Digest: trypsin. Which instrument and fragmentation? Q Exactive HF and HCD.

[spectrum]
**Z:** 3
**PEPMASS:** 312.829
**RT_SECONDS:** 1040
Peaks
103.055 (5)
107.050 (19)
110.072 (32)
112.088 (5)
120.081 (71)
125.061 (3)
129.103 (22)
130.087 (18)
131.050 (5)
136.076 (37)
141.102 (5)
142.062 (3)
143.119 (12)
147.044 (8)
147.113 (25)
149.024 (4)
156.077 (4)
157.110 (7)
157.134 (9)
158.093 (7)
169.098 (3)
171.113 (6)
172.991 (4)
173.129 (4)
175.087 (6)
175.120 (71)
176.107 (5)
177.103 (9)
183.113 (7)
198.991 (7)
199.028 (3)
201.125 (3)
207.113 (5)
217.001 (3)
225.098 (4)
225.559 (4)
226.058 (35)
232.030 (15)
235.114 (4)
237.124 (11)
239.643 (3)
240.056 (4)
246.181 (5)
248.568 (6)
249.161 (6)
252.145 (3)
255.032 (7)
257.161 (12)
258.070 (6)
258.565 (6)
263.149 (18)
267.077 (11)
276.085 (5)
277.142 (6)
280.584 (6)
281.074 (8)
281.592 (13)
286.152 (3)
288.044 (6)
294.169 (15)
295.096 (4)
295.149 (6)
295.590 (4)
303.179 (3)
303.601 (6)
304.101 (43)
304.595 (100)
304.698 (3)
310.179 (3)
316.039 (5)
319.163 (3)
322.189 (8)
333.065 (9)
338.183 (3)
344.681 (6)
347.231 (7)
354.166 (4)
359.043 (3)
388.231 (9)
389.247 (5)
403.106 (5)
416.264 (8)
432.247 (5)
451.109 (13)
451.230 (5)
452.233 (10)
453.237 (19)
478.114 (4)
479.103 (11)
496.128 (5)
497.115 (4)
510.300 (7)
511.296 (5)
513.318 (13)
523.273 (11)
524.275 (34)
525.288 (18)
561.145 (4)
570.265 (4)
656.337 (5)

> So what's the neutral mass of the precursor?
That works out to 935.465 Da: (m/z − 1.00728) × 3.

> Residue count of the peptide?
7 residues in total.

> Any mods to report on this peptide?
Nope.

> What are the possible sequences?
FTYHNVR (95%)

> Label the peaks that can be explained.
{"Imm-H": 110.072, "Imm-R-17": 112.088, "Imm-F": 120.081, "Imm-Y": 136.076, "y1-18": 157.110, "y1-17": 158.093, "y1": 175.120, "y2-17": 257.161, "y4^2": 263.149, "y5^2": 344.681, "y3": 388.231, "y4": 525.288}

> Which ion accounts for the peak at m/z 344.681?
Identity of m/z 344.681: y5^2 - the last 5 residues (YHNVR), charge 2+.